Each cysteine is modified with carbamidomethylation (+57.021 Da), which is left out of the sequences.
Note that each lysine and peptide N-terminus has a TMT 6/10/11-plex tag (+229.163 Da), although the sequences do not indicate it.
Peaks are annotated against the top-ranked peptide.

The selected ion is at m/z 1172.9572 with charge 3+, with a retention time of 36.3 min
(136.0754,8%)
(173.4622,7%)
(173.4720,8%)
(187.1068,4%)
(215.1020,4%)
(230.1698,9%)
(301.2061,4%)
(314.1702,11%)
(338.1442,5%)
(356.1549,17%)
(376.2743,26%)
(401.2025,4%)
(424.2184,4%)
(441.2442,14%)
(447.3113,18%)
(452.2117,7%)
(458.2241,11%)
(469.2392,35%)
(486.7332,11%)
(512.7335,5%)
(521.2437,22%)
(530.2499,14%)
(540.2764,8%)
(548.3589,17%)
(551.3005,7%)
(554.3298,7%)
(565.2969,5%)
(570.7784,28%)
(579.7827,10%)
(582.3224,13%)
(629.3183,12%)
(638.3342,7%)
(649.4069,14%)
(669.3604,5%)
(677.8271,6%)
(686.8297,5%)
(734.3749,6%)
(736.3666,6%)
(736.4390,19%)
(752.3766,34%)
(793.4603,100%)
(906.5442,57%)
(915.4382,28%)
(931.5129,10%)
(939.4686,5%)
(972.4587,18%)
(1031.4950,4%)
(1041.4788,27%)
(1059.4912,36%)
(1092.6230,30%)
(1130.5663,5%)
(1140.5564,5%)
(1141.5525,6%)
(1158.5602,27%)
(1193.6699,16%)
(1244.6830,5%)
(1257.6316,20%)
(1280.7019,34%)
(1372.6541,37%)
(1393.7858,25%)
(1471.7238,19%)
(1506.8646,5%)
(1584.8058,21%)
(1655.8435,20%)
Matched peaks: y1 +K 376.2743, y2 +A 447.3113, y3 +T 548.3589, y4 +T 649.4069, y5 +S 736.4390, y6 +G 793.4603, y7 +I 906.5442, y8 +W 1092.6230, y9 +T 1193.6699, y10 +S 1280.7019, y11 +L 1393.7858, y12 +I 1506.8646, y16^2+ 931.5129, b1 +A 301.2061, b3 +SY 551.3005, b4 +S 638.3342, b5 +N 752.3766, b6 +Y 915.4382, b7 +G 972.4587, b8 +S 1059.4912, b9 +V 1158.5602, b10 +V 1257.6316, b11 +D 1372.6541, b12 +V 1471.7238, b13 +L 1584.8058, b14 +A 1655.8435, b8-18 1041.4788, b9-18 1140.5564, a8 1031.4950, a9 1130.5663, SV internal 187.1068, VD internal 215.1020, VVD internal 314.1702, PGSN internal 356.1549, SVVD internal 401.2025, PGSNI internal 469.2392, PGSNIL internal 582.3224, Imm-Y 136.0754, whole tag 230.1698, b9-18 13C 1141.5525
Potential peptides:
1. ASYSNYGSVVDVLAPGSNILSTWIGSTTAK | 0.99
Molecular formula: C152[13C]8H252N36[15N]2O50
Calculated mass: 3515.8554 Da
Share of listed intensity explained: 79%
Bonds covered: 25 of 29
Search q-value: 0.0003
From protein: Alkaline protease-like protein (CTHT_0040330, G0S9Y5)
Protein positions: 305-334
Measured neutral mass: 3515.850 Da
Order taken from the database: S2-Y3, P15-N18

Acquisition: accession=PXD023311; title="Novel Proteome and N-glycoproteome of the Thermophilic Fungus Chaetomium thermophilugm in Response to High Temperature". The material is from Thermochaetoides thermophila. The sample: strain: CGMCC 3.17990; material: mycelium; medium: CCM medium; time: 3 days growth; temperature: 30, 50 and 55 °C mixed in one TMT set; fraction: 12. The proteins had been digested by trypsin. Recorded with HCD fragmentation (instrument: Q Exactive Plus).